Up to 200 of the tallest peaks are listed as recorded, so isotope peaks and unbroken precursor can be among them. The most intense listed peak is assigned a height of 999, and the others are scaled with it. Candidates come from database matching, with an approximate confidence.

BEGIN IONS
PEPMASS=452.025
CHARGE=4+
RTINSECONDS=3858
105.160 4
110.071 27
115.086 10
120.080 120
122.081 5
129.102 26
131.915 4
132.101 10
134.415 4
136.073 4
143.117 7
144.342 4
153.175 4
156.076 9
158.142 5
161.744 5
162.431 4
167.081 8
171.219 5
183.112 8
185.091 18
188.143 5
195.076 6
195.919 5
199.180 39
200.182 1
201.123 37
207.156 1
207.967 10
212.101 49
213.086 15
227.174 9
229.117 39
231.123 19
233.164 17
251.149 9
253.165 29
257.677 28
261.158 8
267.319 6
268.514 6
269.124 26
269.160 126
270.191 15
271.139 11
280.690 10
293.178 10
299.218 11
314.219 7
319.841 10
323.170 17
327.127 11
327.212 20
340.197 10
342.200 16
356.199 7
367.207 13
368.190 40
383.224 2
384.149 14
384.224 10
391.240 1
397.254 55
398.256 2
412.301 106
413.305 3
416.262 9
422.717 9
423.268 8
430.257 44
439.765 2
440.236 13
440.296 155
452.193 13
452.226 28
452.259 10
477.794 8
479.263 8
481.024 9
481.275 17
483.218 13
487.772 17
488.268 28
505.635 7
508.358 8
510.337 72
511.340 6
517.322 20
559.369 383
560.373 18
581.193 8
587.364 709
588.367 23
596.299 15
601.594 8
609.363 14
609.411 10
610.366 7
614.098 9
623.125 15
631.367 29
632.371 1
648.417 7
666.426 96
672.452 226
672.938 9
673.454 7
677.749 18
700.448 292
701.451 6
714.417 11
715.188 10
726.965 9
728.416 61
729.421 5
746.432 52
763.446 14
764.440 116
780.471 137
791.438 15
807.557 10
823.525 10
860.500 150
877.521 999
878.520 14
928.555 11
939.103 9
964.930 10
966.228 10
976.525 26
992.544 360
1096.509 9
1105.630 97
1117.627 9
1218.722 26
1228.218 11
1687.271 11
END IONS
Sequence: LRGLFIIDPNGVIKHL
Assignment confidence: near certain, 99%
Runners-up: n/a
Monoisotopic mass: 1804.0723 Da; Explained intensity: 83%; Bond coverage: 14 of 15; Organism: Bos taurus; Residues whose order the peaks leave open: L1-R2
Assigned peaks: 110.071: imm H, 120.080: imm F, 132.101: y1, 185.091: int DP-CO, 199.180: int II-CO, 200.182: int II-CO M+1, 201.123: int ID-CO, 212.101: int PN, 213.086: int DP, 227.174: int II, 229.117: int ID, 233.164: int LF-CO, 251.149: y2-H2O, 253.165: b2-NH3, 261.158: int LF, 269.124: int PNG, 269.160: y2, 270.191: b2, 271.139: int NGV, 293.178: y8³⁺, 299.218: a3, 327.127: int DPN, 327.212: b3, 342.200: int IID, 368.190: int PNGV, 384.149: int DPNG, 384.224: int NGVI, 397.254: y3, 398.256: y3 M+1, 412.301: a4, 413.305: a4 M+1, 423.268: b4-NH3, 440.296: b4, 481.275: int PNGVI, 487.772: y9-H2O²⁺, 488.268: y9-NH3²⁺, 510.337: y4, 511.340: y4 M+1, 559.369: a5, 560.373: a5 M+1, 587.364: b5, 588.367: b5 M+1, 609.411: y5, 666.426: y6, 672.452: a6, 673.454: a6 M+1, 700.448: b6, 701.451: b6 M+1, 763.446: y7-NH3, 780.471: y7, 860.500: y8-NH3, 877.521: y8, 878.520: y8 M+1, 928.555: b8, 992.544: y9, 1105.630: y10, 1218.722: y11

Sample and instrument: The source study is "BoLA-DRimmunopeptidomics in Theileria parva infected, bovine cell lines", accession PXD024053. Sample from Bos taurus. Cell lysis, BoLA-I depletion then BoLA-DR immunoaffinity capture (ILA-21), acid elution, RP-HPLC fractionation with odd/even pooling; nanoLC-MS/MS on PepMap C18, HCD top20 on Orbitrap Fusion Lumos or Q Exactive HF-X. Digestion: none; peptides measured without protease treatment.